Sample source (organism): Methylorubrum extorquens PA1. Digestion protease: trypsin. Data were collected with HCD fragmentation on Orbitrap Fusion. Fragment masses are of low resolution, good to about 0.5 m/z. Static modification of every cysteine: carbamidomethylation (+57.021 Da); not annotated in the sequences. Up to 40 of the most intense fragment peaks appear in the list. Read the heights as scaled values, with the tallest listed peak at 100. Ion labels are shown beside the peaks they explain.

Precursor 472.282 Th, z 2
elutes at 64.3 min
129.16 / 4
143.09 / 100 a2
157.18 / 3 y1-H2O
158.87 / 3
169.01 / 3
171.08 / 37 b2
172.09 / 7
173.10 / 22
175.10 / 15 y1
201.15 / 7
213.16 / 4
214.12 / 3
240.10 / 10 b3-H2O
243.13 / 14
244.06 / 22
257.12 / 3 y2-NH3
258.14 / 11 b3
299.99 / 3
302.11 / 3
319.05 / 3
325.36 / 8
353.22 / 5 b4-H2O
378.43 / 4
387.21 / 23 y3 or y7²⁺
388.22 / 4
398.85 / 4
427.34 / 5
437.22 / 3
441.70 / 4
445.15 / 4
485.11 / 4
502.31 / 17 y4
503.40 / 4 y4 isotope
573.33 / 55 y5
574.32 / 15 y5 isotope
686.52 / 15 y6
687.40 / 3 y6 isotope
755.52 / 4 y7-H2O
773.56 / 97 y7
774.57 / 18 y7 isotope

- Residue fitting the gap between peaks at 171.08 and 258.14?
  Observed 87.06, residue mass 87.03, matched to serine (S).

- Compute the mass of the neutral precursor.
  A neutral mass of 942.549 Da follows from (m/z − 1.00728) × 2.

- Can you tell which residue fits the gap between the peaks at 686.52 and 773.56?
  The match is serine (S): gap 87.04, residue mass 87.03.

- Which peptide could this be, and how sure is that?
  AVSLADLVR
How sure: very strong